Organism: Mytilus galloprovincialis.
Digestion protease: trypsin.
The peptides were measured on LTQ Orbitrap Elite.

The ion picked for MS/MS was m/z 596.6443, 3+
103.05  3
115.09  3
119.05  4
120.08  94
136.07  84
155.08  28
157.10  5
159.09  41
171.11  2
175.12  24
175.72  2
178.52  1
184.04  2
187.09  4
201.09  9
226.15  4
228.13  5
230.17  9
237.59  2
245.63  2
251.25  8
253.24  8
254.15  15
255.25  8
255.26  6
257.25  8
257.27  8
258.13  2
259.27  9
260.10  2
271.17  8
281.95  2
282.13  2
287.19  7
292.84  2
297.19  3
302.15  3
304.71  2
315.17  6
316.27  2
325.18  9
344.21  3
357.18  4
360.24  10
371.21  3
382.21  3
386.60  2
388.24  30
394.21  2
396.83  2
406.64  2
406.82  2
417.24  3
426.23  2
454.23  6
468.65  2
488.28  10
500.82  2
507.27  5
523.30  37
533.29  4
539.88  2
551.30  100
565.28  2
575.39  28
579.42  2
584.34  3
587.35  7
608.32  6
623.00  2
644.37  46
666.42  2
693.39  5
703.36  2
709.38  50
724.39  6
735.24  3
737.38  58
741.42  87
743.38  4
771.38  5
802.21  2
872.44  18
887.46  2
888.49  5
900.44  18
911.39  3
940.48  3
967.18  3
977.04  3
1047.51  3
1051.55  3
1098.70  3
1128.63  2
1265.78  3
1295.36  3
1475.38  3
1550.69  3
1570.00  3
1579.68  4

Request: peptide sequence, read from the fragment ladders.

The precursor sits at m/z 596.6443 with charge 3+, so the neutral mass is 1786.911 Da.

The y ladder begins at 19.018 (water plus a proton) and is read from the C-terminus:
y1 175.12: +156.10 = R
y3 417.24: +242.12 = tentatively E + L/I, or N + Q, order unknown
y4 488.28: +71.04 = A
y5 587.35: +99.07 = V
y6 644.37: +57.02 = G
y7 741.42: +97.05 = P
y8 888.49: +147.07 = F
y9 1051.55: +163.06 = Y
Going from the last y ion to the whole peptide (MH+): 736.37 = an unresolved gap

Stepping through the b ions from the N-terminus, beginning from a proton (1.007):
b1 287.19: +286.18 = G with the terminal +229.16
b2 388.24: +101.05 = T
b3 551.30: +163.06 = Y
b4 737.38: +186.08 = W
b5 900.44: +163.06 = Y
b6 1047.51: +147.07 = F

That gives (+229.16)-GTYWYFPGVA<242.12>R; these steps do not settle the rest.

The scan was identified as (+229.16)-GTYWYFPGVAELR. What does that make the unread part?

EL weighs 242.127, for the gap of 242.12.
The peptide's calculated mass is 1786.925 Da.

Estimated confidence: 99%
Explained peaks: immonium F (120.08); immonium Y (136.07); int(PG) (155.08); int(GV) (157.10); immonium W (159.09); int(VA) (171.11); y1 (175.12); int(AE) (201.09); int(GVA) (228.13); intact tag (230.17); int(PGV) (254.15); y2-NH3 (271.17); b1 (287.19); int(FPG) (302.15); int(PGVA) (325.18); int(GVAE) (357.18); a2 (360.24); y7(2+) (371.21); b2 (388.24); y3 (417.24); int(PGVAE) (454.23); y4 (488.28); a3 (523.30); b3-H2O (533.29); b3 (551.30); y5 (587.35); y6 (644.37); a4 (709.38); y7-NH3 (724.39); b4 (737.38); y7 (741.42); a5 (872.44); y8 (888.49); b5 (900.44); b6 (1047.51); y9 (1051.55)